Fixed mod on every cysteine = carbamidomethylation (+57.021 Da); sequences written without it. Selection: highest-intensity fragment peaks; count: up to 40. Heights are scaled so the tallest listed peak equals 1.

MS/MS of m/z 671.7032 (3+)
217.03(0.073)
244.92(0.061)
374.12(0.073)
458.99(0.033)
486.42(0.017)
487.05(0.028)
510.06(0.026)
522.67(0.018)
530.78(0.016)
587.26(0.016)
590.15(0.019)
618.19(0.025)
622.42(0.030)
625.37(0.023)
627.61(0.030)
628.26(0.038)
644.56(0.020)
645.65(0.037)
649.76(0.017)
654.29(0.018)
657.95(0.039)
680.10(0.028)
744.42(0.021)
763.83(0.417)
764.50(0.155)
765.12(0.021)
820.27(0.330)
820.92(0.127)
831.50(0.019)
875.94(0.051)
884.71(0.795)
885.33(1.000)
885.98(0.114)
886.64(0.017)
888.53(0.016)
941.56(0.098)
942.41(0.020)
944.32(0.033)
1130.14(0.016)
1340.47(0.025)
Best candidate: MIEIWPAIDLIDNKSVR
Est. probability: 99%
Next best: n/a
Modifications: none; Molecular formula: C91H149N23O26S; Theoretical neutral mass: 2012.0765 Da; Mass error: +5.6 ppm; Explained intensity: 56%; Backbone bonds with an ion: 7 of 16; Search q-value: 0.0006; Organism: Trichococcus patagoniensis; Order not shown by the fragments: A7-D9, L10-R17
Matched peaks: 217.03 a2; 244.92 b2; 374.12 b3; 487.05 b4; 622.42 y11^2; 763.83 y13^2; 820.27 y14^2; 875.94 y15-H2O^2; 885.33 y15^2; 941.56 y16^2; 944.32 y8; 1340.47 y12

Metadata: organism=Trichococcus patagoniensis. Sample details: strain: DSM 18806T; material: cells; treatment: growth at 0 °C; extract: French press lysate, in-gel tryptic digest; fraction: gel slice d. Digestion: trypsin. Instrument: LTQ Orbitrap, CID. Fragment masses are of low resolution, good to about 0.5 m/z.